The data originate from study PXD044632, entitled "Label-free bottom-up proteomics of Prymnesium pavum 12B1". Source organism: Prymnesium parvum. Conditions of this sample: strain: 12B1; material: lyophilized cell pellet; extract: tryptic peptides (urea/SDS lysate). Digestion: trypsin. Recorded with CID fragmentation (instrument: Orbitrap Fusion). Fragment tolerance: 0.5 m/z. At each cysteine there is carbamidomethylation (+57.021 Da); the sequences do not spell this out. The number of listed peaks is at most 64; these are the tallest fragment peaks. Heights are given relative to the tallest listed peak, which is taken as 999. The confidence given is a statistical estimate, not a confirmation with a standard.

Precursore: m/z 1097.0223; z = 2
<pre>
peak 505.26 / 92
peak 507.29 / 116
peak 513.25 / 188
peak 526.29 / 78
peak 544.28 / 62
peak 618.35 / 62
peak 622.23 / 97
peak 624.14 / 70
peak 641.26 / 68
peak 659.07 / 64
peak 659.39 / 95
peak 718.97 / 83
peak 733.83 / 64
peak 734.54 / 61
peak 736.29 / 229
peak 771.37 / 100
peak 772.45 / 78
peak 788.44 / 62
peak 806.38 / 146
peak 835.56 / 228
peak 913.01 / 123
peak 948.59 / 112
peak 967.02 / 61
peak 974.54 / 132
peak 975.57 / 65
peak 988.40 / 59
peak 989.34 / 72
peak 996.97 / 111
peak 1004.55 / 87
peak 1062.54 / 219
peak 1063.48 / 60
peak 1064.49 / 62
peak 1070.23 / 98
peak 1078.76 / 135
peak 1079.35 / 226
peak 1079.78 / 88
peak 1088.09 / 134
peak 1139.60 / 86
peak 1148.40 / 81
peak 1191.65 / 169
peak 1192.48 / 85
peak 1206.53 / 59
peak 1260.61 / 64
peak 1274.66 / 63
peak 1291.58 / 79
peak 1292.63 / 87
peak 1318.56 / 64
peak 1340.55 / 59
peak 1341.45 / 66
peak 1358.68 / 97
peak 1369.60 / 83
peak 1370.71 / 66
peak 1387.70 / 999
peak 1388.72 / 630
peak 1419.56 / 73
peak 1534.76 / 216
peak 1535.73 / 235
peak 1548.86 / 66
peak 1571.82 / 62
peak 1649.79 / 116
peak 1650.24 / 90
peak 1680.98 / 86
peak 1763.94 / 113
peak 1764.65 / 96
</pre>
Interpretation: WATANDFPVENIVNDGTTTK - 99%
Mods: none; Elemental formula: C96H145N25O34; Error: -3.9 ppm; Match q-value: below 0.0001; Organism: Prymnesium parvum; Measured neutral mass: 2192.030 Da; Order not shown by the fragments: W1-A4, P8-V9, G16-K20
Identified fragments:
mz,ion
507.29,y5
622.23,y6
736.29,y7
835.56,y8
948.59,y9
1062.54,y10
1191.65,y11
1387.70,y13
1534.76,y14
1649.79,y15
1763.94,y16
544.28,b5
659.39,b6
806.38,b7
1358.68,b12
1571.82,b14
526.29,b5-H2O
641.26,b6-H2O
788.44,b7-H2O
1340.55,b12-H2O
974.54,a9
1088.09,p-H2O^2+
1063.48,y10 13C
1192.48,y11 13C
1388.72,y13 13C
1535.73,y14 13C